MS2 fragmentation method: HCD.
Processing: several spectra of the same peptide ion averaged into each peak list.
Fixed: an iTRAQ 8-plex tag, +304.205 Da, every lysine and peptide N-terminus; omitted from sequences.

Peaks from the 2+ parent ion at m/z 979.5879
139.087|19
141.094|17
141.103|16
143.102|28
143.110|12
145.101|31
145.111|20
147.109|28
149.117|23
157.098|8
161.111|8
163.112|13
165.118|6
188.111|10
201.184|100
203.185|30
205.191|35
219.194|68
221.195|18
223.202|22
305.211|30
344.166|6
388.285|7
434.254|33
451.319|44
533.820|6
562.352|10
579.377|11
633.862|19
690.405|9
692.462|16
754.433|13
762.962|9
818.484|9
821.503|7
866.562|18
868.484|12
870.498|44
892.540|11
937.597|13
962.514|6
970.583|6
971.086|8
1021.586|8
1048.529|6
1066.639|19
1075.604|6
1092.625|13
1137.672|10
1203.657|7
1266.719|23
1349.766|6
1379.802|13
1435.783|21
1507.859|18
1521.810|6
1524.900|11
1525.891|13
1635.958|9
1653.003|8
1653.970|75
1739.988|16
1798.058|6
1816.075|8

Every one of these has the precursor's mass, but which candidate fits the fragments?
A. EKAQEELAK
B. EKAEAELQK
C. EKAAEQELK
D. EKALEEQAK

Candidate B.

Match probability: 99%
Marked peaks: {"451.32": "y1", "579.38": "y2", "692.46": "y3", "821.50": "y4", "892.54": "y5", "1021.59": "y6", "1092.63": "y7", "762.96": "y8^2", "434.25": "b1", "866.56": "b2", "937.60": "b3", "1066.64": "b4", "533.82": "b4^2", "1137.67": "b5", "1266.72": "b6", "633.86": "b6^2", "1379.80": "b7", "690.41": "b7^2", "1507.86": "b8", "754.43": "b8^2", "562.35": "y2-NH3", "1075.60": "y7-NH3", "970.58": "precursor-H2O^2", "971.09": "precursor-NH3^2", "305.21": "cleaved tag"}